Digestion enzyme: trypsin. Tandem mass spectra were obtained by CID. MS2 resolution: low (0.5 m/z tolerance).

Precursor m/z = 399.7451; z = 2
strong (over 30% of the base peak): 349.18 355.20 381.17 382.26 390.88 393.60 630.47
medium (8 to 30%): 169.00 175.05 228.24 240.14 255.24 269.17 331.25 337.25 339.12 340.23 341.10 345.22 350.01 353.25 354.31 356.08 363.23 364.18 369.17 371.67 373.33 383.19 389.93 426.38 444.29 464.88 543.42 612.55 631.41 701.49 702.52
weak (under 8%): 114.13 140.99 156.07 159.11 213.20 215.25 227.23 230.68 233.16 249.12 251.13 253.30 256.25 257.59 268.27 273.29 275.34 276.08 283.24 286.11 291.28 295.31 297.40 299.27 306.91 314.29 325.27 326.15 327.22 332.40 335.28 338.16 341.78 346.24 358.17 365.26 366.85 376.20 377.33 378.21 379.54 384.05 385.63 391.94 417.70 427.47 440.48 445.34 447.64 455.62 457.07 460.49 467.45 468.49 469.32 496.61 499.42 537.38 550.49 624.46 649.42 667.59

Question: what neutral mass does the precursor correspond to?
Applying (m/z − 1.00728) × 2 yields 797.476 Da.

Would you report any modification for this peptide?
No, there is none to report.

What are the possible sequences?
PASVIGVR
Conf.: 99%
Also possible: -

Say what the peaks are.
169.00 b2 | 175.05 y1 | 228.24 a3 | 331.25 y3 | 337.25 b4-H2O | 355.20 b4 | 356.08 b4 isotope | 390.88 precursor-H2O++ | 444.29 y4 | 445.34 y4 isotope | 543.42 y5 | 624.46 b7 | 630.47 y6 | 631.41 y6 isotope | 701.49 y7

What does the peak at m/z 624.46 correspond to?
m/z 624.46, ion b7, the first 7 residues (PASVIGV), charge 1+.

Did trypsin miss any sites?
It has none.